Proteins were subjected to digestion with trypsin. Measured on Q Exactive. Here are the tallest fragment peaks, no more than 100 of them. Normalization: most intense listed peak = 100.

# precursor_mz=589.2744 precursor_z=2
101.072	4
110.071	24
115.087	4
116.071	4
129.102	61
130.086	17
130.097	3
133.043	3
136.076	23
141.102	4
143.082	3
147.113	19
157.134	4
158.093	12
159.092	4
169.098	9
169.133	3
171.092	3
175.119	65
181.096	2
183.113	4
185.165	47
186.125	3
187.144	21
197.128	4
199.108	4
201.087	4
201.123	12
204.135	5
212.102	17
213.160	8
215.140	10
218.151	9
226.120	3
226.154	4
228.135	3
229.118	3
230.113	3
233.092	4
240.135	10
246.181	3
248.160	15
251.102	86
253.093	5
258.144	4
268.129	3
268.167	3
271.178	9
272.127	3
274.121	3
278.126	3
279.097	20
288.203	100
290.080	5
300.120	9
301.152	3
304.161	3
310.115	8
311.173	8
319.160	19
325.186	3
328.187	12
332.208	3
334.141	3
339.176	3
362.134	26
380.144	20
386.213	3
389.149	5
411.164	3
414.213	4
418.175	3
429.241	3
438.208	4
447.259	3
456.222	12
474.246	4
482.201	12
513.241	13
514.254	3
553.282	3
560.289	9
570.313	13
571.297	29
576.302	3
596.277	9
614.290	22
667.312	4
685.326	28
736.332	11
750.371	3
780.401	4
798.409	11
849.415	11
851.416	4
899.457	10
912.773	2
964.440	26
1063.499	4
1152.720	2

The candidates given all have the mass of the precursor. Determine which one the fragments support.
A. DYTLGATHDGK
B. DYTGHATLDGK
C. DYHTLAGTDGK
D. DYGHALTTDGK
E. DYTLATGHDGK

The answer is DYTLATGHDGK, option E.

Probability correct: 99%
Matched peaks: 251.102 [a2], 129.102 [y1-H2O], 685.326 [y7], 362.134 [b3-H2O], 110.071 [imm H], 136.076 [imm Y], 614.290 [y6], 279.097 [b2], 380.144 [b3], 147.113 [y1], 319.160 [y3], 212.102 [int(ATG-H2O)], 130.086 [y1-NH3], 513.241 [y5], 456.222 [y4], 798.409 [y8], 899.457 [y9], 596.277 [y6-H2O], 310.115 [int(GHD)], 204.135 [y2], 667.312 [y7-H2O], 438.208 [y4-H2O], 780.401 [y8-H2O], 230.113 [int(ATG)], 411.164 [int(TGHD)], 301.152 [y3-H2O], 186.125 [y2-H2O]